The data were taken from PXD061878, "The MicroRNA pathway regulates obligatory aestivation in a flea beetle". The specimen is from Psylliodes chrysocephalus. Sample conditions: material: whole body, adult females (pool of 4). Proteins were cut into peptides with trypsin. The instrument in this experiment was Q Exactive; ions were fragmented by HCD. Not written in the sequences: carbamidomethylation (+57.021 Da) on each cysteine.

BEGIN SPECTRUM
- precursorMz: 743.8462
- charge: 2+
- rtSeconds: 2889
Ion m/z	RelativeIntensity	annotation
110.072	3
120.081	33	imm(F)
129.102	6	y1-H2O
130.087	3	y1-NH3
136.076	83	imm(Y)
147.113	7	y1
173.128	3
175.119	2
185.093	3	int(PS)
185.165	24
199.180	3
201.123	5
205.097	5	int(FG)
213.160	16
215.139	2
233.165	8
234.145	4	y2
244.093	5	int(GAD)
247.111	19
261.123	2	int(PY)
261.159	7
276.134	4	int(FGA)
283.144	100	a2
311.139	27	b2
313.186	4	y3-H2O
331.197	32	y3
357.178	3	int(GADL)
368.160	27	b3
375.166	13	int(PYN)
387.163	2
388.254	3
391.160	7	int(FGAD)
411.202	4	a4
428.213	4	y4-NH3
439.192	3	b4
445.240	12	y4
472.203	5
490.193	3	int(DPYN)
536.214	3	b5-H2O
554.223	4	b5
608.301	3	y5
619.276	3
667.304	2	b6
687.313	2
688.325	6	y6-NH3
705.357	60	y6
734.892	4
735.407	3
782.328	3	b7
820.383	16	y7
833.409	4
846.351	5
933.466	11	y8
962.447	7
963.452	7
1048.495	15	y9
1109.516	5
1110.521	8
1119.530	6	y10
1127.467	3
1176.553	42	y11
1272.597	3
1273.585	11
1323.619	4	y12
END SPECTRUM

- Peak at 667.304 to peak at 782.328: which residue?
  Peak-to-peak difference 115.024; matches aspartate (D), residue mass 115.027.

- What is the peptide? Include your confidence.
  YFGADLDPYNPSK
Est. probability: 99%

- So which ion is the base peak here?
  Peak at m/z 283.144, assigned a2: the first 2 residues (YF), charge 1+, minus CO.

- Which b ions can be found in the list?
  b2, b3, b4, b5, b6 and b7.